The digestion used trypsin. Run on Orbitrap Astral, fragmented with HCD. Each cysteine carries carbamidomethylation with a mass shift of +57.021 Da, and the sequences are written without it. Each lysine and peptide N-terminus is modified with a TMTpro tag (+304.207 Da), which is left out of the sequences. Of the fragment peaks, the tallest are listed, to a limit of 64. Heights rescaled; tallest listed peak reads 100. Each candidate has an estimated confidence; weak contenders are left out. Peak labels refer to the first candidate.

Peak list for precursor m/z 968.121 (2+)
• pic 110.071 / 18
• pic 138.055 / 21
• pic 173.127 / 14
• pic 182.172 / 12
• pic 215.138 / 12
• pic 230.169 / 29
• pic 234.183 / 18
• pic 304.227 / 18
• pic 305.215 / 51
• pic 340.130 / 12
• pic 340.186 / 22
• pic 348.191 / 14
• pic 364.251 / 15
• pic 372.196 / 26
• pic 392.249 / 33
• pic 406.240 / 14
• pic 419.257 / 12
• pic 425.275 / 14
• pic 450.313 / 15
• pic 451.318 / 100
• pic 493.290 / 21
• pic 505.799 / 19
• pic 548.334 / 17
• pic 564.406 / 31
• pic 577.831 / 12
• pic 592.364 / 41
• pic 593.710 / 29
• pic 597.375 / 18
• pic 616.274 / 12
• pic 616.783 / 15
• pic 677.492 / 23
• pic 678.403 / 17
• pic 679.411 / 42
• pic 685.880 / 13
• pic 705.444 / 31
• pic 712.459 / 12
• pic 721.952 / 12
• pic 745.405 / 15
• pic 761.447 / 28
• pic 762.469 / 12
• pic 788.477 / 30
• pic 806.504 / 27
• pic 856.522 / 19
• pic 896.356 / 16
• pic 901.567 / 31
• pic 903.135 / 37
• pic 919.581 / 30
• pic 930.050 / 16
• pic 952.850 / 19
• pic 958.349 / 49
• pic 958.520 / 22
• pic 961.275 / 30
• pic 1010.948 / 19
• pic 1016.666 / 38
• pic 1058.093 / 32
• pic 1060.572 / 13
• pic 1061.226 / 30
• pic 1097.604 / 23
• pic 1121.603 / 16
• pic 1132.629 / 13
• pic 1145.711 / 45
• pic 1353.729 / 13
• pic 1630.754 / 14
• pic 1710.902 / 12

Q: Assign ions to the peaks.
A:
y1 451.318
cleaved tag 305.215
b3 592.364
y6 1016.666
b1 392.249
b4 705.444
b6-H2O 901.567
y2 564.406
b6 919.581
b5-H2O 788.477
b5 806.504
y3 677.492
int IPE 340.186
b2 493.290
a1 364.251
int LTIP 425.275

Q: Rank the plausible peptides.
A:
- STVLTIPEIIIK (0.99)

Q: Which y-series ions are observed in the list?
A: y1, y2, y3 and y6.

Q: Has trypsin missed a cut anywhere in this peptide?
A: No site was missed.

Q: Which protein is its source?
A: Coagulation factor XIII A chain (F13A1, P00488), residues 625 to 636.

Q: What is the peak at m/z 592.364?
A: At m/z 592.364 the ion is b3, which denotes the first 3 residues (STV), charge 1+.